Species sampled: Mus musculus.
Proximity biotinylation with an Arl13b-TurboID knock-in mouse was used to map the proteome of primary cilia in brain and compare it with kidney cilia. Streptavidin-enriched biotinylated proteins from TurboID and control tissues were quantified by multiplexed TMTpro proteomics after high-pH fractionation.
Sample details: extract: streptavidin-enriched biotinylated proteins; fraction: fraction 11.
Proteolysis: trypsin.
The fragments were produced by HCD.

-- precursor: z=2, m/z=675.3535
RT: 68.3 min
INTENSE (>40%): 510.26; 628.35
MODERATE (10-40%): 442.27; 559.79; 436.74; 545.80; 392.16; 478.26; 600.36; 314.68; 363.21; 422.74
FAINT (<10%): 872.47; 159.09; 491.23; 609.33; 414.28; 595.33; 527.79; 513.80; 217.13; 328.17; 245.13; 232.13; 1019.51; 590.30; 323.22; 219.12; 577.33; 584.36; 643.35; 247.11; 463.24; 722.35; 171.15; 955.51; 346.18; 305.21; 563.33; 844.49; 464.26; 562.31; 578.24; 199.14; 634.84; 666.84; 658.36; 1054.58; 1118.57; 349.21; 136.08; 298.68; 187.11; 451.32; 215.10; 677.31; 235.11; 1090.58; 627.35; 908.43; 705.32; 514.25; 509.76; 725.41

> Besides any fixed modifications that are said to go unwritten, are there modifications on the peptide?
Yes, this peptide has a TMTpro tag on the N-terminus and oxidation on M5.

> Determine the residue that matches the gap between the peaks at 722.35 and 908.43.
Taking the difference yields 186.08, in agreement with tryptophan (W), residue mass 186.08.

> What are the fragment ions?
510.26 [b5^2], 628.35 [b2], 442.27 [b1], 559.79 [b6^2], 436.74 [b4^2], 392.16 [internal PFM[Oxidation]], 600.36 [a2], 872.47 [b4], 159.09 [immonium W], 491.23 [internal PFM[Oxidation]V], 609.33 [b7^2], 414.28 [a1], 217.13 [internal PF-CO], 245.13 [internal PF], 232.13 [y2], 1019.51 [b5], 590.30 [internal PFM[Oxidation]VV], 219.12 [internal M[Oxidation]V-CO], 643.35 [parent-CH4SO^2], 247.11 [internal M[Oxidation]V], 722.35 [y6], 171.15 [internal VV-CO], 955.51 [b5-CH4SO], 346.18 [internal M[Oxidation]VV], 305.21 [tag ion], 578.24 [internal WPFM[Oxidation]], 199.14 [internal VV], 666.84 [parent-NH3^2], 658.36 [y6-CH4SO], 1054.58 [b6-CH4SO], 1118.57 [b6], 215.10 [y2-NH3], 1090.58 [a6], 908.43 [y7], 705.32 [y6-NH3], 725.41 [b3]

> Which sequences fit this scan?
[TMTpro]-HWPFM[Oxidation]VVN (very high, 99%)

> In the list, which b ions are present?
b1, b2, b3, b4, b5, b6 and b7.

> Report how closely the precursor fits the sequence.
The calculated m/z is 675.3534, so the error is +0.1 ppm.

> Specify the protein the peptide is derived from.
Heat shock cognate 71 kDa protein (Hspa8, P63017), residues 89 to 96.

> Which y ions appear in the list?
y2, y6 and y7.